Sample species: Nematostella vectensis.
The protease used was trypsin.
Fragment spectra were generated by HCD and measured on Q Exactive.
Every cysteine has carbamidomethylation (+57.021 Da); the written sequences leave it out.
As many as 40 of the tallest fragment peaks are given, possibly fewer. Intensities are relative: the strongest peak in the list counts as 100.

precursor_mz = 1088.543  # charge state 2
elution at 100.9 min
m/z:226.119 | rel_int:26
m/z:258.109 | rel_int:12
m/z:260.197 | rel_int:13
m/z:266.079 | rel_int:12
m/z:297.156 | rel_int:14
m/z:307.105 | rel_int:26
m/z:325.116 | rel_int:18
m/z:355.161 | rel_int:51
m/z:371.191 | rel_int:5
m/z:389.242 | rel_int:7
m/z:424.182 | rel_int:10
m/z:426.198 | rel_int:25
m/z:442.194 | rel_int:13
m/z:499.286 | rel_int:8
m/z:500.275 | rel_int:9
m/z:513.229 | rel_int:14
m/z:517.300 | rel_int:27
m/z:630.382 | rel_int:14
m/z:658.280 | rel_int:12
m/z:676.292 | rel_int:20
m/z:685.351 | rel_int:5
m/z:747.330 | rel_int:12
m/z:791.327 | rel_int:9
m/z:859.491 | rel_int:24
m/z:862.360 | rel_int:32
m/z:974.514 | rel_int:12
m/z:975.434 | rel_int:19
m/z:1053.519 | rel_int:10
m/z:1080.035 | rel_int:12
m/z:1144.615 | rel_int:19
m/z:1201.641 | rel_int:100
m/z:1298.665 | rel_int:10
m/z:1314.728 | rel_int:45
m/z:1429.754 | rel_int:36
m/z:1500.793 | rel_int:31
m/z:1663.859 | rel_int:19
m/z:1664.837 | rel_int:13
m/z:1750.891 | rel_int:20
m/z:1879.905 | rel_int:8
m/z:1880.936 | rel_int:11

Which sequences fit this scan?
APQESYADIGGLDTQIQEIK (confidence 0.99)

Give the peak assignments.
226.119 int PQ, 258.109 int QE, 260.197 y2, 297.156 b3, 355.161 int PQE, 371.191 int IQE, 389.242 y3, 426.198 b4, 442.194 int PQES, 499.286 y4-H2O, 500.275 y4-NH3, 513.229 b5, 517.300 y4, 630.382 y5, 658.280 b6-H2O, 676.292 b6, 747.330 b7, 859.491 y7, 862.360 b8, 974.514 y8, 975.434 b9, 1080.035 parent-NH3²⁺, 1144.615 y10, 1201.641 y11, 1314.728 y12, 1429.754 y13, 1500.793 y14, 1663.859 y15, 1750.891 y16, 1879.905 y17